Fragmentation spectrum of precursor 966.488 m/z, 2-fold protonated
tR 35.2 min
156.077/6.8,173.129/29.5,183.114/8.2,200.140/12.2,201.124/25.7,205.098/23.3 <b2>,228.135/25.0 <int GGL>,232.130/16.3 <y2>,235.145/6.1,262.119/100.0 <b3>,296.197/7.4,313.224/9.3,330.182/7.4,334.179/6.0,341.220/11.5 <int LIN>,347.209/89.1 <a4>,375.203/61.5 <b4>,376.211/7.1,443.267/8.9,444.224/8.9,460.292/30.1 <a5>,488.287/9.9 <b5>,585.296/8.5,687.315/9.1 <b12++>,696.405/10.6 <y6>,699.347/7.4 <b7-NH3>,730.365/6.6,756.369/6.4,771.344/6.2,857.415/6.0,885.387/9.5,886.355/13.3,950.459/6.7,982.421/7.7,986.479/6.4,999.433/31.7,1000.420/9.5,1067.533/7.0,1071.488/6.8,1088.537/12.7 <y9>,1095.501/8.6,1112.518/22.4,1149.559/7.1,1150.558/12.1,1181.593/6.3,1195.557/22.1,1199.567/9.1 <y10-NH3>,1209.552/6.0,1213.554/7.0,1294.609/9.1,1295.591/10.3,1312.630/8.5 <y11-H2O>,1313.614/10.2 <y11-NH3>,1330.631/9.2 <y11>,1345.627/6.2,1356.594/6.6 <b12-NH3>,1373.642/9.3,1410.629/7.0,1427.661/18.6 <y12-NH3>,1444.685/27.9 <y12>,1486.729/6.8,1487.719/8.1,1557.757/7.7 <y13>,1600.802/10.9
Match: FGGLINNQDYNHLLTVN
Match confidence: 99%
Not ruled out: n/a
Molecular formula: C86H130N24O27; Theoretical neutral mass: 1930.9537 Da; Intensity explained: 54%; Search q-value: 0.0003; Neutral mass: 1930.961 Da; Residues the ladder does not order: F1-G2, N7-Q8, D9-N11, L13-T15, V16-N17

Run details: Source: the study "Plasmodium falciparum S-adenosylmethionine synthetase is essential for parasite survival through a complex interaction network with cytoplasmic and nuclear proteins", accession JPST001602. Experimental condition: organism: Plasmodium falciparum; strain: NF54; extract: streptavidin pull-down of biotinylated proteins; method: nanoLC-MS/MS Orbitrap Exploris 480 DDA positive mode. Digestion: trypsin. Acquired with HCD fragmentation.